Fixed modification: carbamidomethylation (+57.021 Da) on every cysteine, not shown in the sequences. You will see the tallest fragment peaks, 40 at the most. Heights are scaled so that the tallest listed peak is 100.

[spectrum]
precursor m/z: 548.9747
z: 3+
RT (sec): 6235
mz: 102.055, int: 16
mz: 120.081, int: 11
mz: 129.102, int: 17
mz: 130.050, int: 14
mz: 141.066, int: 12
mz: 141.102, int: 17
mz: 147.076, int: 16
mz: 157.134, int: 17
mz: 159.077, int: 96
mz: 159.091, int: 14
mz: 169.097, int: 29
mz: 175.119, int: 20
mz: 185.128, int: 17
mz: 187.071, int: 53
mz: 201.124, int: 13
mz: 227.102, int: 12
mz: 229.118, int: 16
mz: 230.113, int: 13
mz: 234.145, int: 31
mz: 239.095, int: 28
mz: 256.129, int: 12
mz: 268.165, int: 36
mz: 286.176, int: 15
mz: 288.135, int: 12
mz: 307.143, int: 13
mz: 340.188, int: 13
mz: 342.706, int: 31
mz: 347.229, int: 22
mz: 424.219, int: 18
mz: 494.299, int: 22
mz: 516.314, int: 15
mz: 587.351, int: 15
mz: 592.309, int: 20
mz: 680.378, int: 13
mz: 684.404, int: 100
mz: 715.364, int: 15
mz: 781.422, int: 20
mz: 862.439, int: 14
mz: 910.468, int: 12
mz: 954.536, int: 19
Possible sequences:
- PAPASPAVGGGVPALVER (0.99)
Modifications: none | Formula: C73H121N21O22 | Calculated monoisotopic mass: 1643.8995 Da | Explained intensity: 40% | Source protein: Uncharacterized protein (CHLRE_02g091900v5, A0A2K3E1D8) | Position in protein: 574-591 | Organism: Chlamydomonas reinhardtii | Order not shown by the fragments: P1-A2, P3-S5, P6-A7, L15-E17
Interpreted peaks: {"y(6)": 684.404, "int(PAV)": 268.165, "y(6)^2": 342.706, "b(2)": 169.097, "y(1)": 175.119, "b(7)": 592.309, "y(10)": 954.536, "b(5)": 424.219, "a(2)": 141.102, "imm E": 102.055, "y(4)": 516.314, "y(5)": 587.351, "b(11)": 862.439, "int(PAS)": 256.129}

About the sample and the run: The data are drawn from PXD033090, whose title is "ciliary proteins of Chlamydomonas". Taxonomy: Chlamydomonas reinhardtii. Sample conditions: strain: 21gr (CC-1690, mt+); genotype: wild type; material: cilia. Peptides were generated by digestion with trypsin. Instrument: Q Exactive HF; fragmentation: HCD.